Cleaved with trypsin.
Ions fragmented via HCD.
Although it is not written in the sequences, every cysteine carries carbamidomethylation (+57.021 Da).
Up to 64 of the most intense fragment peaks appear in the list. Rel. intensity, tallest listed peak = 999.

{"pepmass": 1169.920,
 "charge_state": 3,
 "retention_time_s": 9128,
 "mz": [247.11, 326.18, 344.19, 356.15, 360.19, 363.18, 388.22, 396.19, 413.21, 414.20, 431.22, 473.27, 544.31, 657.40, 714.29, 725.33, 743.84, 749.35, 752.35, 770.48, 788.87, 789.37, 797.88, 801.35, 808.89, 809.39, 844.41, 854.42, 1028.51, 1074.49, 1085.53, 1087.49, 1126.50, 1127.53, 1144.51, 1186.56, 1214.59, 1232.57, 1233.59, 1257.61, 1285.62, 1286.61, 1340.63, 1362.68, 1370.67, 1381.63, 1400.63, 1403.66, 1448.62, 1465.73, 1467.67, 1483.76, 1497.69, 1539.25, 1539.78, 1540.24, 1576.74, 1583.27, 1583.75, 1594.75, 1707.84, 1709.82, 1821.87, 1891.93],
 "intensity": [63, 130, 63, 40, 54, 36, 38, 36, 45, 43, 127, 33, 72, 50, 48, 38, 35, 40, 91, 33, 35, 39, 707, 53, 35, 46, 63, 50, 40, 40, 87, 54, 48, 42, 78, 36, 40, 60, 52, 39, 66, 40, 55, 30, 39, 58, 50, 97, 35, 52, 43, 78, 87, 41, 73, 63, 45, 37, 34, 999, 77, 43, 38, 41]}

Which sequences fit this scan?
(+43.01)-ATKSPEEGAETPVYLALLPPDAEGPHGQFVSEK
Conf.: 99%

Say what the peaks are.
326.18 b3-H2O, 344.19 b3, 356.15 int(PEE), 360.19 y6-H2O(2+), 363.18 y3, 413.21 b4-H2O, 414.20 b4-NH3, 431.22 b4, 473.27 int(PVYL), 544.31 int(PVYLA), 657.40 int(PVYLAL), 743.84 b14-NH3(2+), 749.35 y14(2+), 752.35 b14(2+), 788.87 y15-H2O(2+), 789.37 y15-NH3(2+), 797.88 y15(2+), 808.89 b15(2+), 809.39 b15(2+)+i, 844.41 b16(2+), 854.42 y16(2+), 1028.51 y9, 1085.53 y10, 1126.50 b11-H2O, 1144.51 b11, 1214.59 y11, 1285.62 y12, 1340.63 b13, 1400.63 y13, 1497.69 y14, 1539.25 y29(2+), 1576.74 y15-H2O, 1594.75 y15, 1707.84 y16, 1891.93 y18

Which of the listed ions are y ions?
y3, y9, y10, y11, y12, y13, y14, y15, y16, y18 and y29.

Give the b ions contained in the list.
b3, b4, b11, b13, b14, b15 and b16.

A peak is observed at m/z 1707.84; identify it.
At m/z 1707.84: y16, corresponding to the last 16 residues (LPPDAEGPHGQFVSEK), charge 1+.

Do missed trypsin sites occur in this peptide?
Cleavage was missed after K3, for a total of 1.